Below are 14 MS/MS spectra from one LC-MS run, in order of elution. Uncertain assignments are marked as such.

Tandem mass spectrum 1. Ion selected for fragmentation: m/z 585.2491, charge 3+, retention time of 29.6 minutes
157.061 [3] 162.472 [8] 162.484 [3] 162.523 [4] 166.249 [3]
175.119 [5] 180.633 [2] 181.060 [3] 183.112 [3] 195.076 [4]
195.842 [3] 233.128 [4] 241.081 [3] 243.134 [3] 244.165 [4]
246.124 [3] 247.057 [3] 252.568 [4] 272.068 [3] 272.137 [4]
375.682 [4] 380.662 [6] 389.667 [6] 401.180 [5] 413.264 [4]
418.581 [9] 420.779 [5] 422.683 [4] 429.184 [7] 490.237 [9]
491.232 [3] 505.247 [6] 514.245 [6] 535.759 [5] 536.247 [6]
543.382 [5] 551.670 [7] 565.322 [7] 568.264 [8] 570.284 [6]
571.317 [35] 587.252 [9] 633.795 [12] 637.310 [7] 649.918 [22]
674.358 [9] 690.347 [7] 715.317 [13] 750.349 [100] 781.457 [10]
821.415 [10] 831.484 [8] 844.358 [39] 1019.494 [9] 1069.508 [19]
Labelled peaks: 175.119 y1, 272.137 b2, 375.682 y6^2+, 401.180 b3, 422.683 b6^2+, 490.237 y4, 587.252 b4, 715.317 b5, 750.349 y6, 844.358 b6
Interpretation: RDEWQEC[Carbamidomethyl]PYNNSR [99%]
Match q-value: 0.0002

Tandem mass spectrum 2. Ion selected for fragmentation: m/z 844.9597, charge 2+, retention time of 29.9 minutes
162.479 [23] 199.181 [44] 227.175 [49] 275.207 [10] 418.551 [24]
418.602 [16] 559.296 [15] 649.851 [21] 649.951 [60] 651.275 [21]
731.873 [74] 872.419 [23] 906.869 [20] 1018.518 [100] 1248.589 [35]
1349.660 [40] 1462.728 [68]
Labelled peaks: 199.181 a2, 227.175 b2, 275.207 y2, 731.873 y12^2+, 1018.518 y8, 1349.660 y11, 1462.728 y12
Interpretation: IILTTEPMKEEEKK [90%]
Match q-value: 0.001

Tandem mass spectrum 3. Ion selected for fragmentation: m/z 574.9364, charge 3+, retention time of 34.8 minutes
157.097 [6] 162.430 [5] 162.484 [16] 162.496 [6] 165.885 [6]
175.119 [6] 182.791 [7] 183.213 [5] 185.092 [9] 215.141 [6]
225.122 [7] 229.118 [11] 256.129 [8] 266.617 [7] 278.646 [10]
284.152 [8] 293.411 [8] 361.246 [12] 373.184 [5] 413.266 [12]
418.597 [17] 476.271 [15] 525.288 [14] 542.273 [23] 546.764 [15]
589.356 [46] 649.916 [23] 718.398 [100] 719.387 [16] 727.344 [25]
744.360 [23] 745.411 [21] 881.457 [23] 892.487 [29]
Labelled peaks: 215.141 int TI, 229.118 int LD, 278.646 b5-H3PO4^2+, 361.246 y3, 476.271 y4, 542.273 precursor-H3PO4^3+, 589.356 y5, 718.398 y6, 744.360 b7-H3PO4, 881.457 y7
Interpretation: KRSDS[Phospho]STYELDTIK [45%] / KRS[Phospho]DSSTYELDTIK [30%] / KRSDSS[Phospho]TYELDTIK [10%]

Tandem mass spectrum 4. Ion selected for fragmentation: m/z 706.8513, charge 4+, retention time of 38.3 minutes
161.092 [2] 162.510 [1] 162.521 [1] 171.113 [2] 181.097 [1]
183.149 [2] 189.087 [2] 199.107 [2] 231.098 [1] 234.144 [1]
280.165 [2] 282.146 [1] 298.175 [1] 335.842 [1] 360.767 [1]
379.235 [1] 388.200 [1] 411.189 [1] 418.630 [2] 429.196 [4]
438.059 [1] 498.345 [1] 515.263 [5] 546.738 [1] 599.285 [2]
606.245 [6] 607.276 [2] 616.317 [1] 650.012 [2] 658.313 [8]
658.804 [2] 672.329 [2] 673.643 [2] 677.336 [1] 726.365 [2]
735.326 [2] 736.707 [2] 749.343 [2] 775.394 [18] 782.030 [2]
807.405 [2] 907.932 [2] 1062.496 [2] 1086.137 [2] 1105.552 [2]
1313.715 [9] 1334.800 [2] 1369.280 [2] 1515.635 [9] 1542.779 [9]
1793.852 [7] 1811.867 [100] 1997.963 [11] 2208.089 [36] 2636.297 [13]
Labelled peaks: 161.092 a2, 171.113 int PT-CO, 181.097 int PT-H2O, 189.087 b2, 199.107 int PT, 231.098 int TE, 234.144 y2, 280.165 int PLS-H2O, 298.175 int PLS, 388.200 y10^3+, 429.196 int PTTE, 735.326 y6, 736.707 y20^3+, 1542.779 y13, 1793.852 y16-H2O, 1811.867 y16, 1997.963 y18, 2208.089 y20, 2636.297 y24
Interpretation: TSPTTEPLSVPGDHKDVISKEDEQSK [90%]
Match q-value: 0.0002

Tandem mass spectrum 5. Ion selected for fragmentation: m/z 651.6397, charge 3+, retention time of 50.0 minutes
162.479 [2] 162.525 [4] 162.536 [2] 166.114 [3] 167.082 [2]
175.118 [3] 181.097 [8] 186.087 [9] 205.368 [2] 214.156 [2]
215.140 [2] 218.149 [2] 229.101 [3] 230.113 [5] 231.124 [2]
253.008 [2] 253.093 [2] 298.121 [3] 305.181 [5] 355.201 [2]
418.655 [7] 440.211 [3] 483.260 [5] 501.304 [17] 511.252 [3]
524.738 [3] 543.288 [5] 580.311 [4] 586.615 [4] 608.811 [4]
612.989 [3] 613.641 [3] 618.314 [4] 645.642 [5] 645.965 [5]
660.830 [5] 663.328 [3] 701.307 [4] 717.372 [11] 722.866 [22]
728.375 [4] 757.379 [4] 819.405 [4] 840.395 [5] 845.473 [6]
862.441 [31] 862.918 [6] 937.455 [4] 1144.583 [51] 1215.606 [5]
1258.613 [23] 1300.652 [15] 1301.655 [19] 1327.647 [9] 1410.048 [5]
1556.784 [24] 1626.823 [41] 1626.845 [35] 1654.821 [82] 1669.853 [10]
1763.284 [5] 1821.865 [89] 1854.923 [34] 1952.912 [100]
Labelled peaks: 218.149 y2, 229.101 b2, 298.121 b3-H3PO4, 305.181 y3, 501.304 y5, 645.642 precursor-H2O^3+, 645.965 precursor-NH3^3+, 717.372 y7, 722.866 y14^2+, 819.405 b16-H3PO4^2+, 845.473 y8, 862.441 y17-H3PO4^2+, 862.918 y16^2+, 1144.583 y11, 1215.606 y12, 1626.823 y16-H3PO4, 1821.865 y17, 1952.912 precursor
Interpretation: MPS[Phospho]ITQAPSDKSEPVSAK [98%]
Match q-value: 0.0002

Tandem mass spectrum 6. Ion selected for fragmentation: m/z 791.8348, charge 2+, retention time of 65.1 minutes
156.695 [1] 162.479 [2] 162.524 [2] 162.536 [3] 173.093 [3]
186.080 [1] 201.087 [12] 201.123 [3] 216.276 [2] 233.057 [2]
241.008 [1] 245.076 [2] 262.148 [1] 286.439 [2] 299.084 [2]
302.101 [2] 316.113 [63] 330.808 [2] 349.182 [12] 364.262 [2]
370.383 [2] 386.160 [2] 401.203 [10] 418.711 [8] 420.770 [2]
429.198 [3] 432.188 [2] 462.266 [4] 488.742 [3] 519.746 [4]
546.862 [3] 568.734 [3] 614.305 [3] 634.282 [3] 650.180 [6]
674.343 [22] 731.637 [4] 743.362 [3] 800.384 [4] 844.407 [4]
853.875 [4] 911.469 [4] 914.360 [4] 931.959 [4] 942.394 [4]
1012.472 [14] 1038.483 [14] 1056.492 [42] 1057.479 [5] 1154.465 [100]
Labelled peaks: 173.093 a2, 201.087 b2, 201.123 int IS, 245.076 int ED, 262.148 y2, 316.113 b3, 349.182 y3, 401.203 a4, 429.198 b4, 462.266 y4, 568.734 y10-H2O^2+, 634.282 y11^2+, 674.343 y6, 743.362 y7-H3PO4, 844.407 y8-H3PO4, 942.394 y8, 1056.492 y10-H3PO4, 1154.465 y10
Interpretation: AEDLPDTS[Phospho]PDISSR [90%] / AEDLPDT[Phospho]SPDISSR [10%]

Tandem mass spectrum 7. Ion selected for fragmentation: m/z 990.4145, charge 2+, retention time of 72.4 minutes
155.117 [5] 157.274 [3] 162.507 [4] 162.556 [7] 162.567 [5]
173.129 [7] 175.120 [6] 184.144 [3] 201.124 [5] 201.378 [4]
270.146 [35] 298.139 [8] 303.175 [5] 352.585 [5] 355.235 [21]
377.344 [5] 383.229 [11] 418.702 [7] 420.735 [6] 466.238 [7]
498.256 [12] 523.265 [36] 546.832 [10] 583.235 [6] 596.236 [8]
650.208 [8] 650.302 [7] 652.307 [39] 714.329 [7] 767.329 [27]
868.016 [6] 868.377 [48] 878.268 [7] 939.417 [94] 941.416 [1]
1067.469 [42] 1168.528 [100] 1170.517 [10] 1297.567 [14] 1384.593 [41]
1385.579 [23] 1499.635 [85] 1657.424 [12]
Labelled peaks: 173.129 a2, 175.120 y1, 201.124 b2, 270.146 b3-H3PO4, 303.175 y2, 383.229 b4-H3PO4, 466.238 y3, 498.256 b5-H3PO4, 523.265 y4, 596.236 b5, 652.307 y5, 714.329 b7-H3PO4, 767.329 y6, 868.377 y7, 939.417 y8, 941.416 precursor-H3PO4^2+, 1067.469 y9, 1168.528 y10, 1297.567 y11, 1384.593 y12, 1499.635 y13
Interpretation: SLS[Phospho]IDSETQATDEGYQR [95%]
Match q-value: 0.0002

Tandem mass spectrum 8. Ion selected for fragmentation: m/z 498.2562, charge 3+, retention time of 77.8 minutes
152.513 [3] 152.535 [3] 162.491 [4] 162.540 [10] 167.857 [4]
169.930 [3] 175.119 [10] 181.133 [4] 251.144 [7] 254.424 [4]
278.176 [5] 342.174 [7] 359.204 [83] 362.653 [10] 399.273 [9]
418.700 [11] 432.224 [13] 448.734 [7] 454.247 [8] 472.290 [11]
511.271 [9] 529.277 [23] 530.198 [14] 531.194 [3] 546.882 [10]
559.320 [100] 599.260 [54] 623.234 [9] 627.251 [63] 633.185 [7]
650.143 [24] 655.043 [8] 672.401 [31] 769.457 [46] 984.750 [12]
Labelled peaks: 175.119 y1, 342.174 y3-NH3, 359.204 y3, 362.653 b6^2+, 432.224 b4-H3PO4, 472.290 y4, 529.277 b5-H3PO4, 530.198 b4, 559.320 y5, 599.260 a5, 627.251 b5, 672.401 y6, 769.457 y7
Interpretation: KFSS[Phospho]PPPLSIPSR [60%] / KFS[Phospho]SPPPLSIPSR [40%]

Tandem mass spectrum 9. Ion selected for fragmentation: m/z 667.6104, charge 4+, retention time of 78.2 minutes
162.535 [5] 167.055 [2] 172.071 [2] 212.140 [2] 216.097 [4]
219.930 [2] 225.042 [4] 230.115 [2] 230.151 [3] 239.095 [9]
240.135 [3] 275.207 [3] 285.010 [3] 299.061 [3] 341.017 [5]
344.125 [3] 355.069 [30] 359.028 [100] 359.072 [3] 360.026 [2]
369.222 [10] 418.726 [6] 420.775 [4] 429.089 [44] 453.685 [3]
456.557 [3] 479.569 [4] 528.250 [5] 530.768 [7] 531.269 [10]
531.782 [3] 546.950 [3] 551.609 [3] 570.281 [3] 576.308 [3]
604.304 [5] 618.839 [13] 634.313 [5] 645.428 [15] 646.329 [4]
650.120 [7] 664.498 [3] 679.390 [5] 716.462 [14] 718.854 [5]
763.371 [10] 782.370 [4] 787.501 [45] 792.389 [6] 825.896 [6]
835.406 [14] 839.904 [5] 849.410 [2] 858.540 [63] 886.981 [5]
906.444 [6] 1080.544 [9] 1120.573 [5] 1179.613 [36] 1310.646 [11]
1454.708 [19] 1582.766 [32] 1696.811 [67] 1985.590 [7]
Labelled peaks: 172.071 int GN, 212.140 b2-H2O, 216.097 int SGA, 230.115 int ATG, 230.151 b2, 275.207 y2, 420.775 y9-H2O^2+, 528.250 b17^3+, 645.428 y6, 679.390 y15^2+, 716.462 y7, 718.854 b15-H2O^2+, 763.371 b16^2+, 782.370 b7, 787.501 y8, 839.904 b18-H2O^2+, 858.540 y9, 886.981 y20^2+, 1080.544 b11, 1179.613 b12, 1310.646 b13, 1454.708 b15, 1582.766 b17, 1696.811 b18
Interpretation: TKEQASHLGGAVMSGAGNIAAATGLVKK [99%]
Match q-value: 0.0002

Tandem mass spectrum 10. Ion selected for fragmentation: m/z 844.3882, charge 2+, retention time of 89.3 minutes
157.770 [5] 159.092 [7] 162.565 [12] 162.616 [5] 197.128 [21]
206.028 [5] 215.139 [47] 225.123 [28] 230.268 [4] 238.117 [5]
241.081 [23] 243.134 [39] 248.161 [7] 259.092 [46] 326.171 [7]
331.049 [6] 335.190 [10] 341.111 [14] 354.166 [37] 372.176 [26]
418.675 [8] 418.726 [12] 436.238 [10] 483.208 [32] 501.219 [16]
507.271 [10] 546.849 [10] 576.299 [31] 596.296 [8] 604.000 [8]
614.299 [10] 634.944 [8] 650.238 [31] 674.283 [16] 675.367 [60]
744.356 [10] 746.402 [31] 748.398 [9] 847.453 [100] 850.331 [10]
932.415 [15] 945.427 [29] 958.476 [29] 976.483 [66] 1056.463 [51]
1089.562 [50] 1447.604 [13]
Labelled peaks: 215.139 a2, 225.123 b2-H2O, 241.081 int EE-H2O, 243.134 b2, 248.161 y2, 259.092 int EE, 335.190 y3, 354.166 b3-H2O, 372.176 b3, 436.238 y4, 483.208 b4-H2O, 501.219 b4, 507.271 y5, 576.299 y6-H3PO4, 596.296 b5-H2O, 614.299 b5, 674.283 y6, 675.367 y7-H3PO4, 746.402 y8-H3PO4, 847.453 y9-H3PO4, 945.427 y9, 976.483 y10-H3PO4, 1056.463 y10-H2O, 1089.562 y11-H3PO4
Interpretation: ELEELETAVS[Phospho]ATSTK [98%]
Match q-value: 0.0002

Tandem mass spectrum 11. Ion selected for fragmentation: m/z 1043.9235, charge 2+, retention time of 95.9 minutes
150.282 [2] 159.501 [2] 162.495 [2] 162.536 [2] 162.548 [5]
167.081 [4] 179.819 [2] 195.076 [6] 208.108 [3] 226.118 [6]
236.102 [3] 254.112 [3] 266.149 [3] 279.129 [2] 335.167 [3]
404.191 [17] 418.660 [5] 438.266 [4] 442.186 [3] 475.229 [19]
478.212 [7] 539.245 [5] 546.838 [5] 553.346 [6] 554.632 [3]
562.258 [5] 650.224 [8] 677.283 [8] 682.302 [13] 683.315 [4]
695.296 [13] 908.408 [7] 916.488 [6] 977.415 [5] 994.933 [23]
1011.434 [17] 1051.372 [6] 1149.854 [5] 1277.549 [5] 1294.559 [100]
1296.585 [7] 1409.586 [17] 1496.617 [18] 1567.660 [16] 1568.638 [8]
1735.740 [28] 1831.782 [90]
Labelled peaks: 254.112 b3-H3PO4, 266.149 int PPA, 478.212 y4, 539.245 int PPAASD, 682.302 y6, 695.296 b8-H3PO4, 994.933 precursor-H3PO4^2+, 1011.434 y10, 1277.549 y12-NH3, 1294.559 y12, 1409.586 y13, 1496.617 y14, 1567.660 y15, 1735.740 y17
Interpretation: SS[Phospho]PPAASDPWGNSAGFSEDK [60%] / S[Phospho]SPPAASDPWGNSAGFSEDK [30%]

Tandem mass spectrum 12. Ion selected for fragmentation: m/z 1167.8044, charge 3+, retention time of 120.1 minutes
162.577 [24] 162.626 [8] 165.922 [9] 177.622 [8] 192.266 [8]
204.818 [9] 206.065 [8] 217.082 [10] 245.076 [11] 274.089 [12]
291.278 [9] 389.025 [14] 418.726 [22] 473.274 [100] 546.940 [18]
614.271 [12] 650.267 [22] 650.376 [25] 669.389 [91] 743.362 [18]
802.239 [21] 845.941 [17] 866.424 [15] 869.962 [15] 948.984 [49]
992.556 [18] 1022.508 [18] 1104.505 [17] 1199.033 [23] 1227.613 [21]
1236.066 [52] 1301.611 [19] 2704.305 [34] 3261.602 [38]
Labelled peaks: 217.082 a2, 245.076 b2, 473.274 y4, 669.389 y6, 802.239 b7-H3PO4, 1199.033 y22-NH3^2+, 1236.066 y23^2+, 1301.611 y24^2+
Interpretation: DEES[Phospho]DDEMGEQM[Oxidation]EGEDGSQAFIAHVPVPTQK [50%] / DEES[Phospho]DDEMGEQMEGEDGSQAFIAH[Oxidation]VPVPTQK [5%]

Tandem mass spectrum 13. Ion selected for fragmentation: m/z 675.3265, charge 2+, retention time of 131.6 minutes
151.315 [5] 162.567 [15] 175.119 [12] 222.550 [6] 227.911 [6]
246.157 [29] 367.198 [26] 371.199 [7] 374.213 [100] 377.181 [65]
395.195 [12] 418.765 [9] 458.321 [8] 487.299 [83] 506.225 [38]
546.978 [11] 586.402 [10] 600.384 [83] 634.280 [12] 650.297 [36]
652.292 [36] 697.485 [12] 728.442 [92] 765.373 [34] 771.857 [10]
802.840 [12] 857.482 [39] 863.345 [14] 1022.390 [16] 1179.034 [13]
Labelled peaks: 175.119 y1, 246.157 y2, 374.213 y3, 395.195 b4-H3PO4, 487.299 y4, 600.384 y5, 652.292 b6-H3PO4, 728.442 y6, 765.373 b7-H3PO4, 857.482 y7, 863.345 b7
Interpretation: [Gln->pyro-Glu]-QLS[Phospho]TEQLIQAR [65%] / [Gln->pyro-Glu]-QLST[Phospho]EQLIQAR [35%]

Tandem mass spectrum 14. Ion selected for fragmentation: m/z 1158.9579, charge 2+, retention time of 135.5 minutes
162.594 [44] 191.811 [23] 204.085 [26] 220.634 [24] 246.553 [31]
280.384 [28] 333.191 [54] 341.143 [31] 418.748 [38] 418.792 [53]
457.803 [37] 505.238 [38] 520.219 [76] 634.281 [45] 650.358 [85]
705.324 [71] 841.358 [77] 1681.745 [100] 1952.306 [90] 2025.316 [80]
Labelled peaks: 333.191 y2, 341.143 int PEN, 505.238 y4, 634.281 y5, 705.324 y6, 841.358 y14^2+
Interpretation: TSGY[Phospho]FPENC[Carbamidomethyl]ETFVAEGDWK [30%] / TS[Phospho]GYFPENC[Carbamidomethyl]ETFVAEGDWK [25%] / T[Phospho]SGYFPENC[Carbamidomethyl]ETFVAEGDWK [20%] / TSGYFPENC[Carbamidomethyl]ET[Phospho]FVAEGDWK [10%]

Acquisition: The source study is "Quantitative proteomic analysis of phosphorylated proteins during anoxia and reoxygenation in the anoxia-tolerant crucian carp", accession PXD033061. The biological material was derived from Carassius carassius. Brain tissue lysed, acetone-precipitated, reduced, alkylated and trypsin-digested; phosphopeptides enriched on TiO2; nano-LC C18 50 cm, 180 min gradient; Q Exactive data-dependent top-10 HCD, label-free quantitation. Proteolysis was carried out with trypsin. Which instrument? Q Exactive.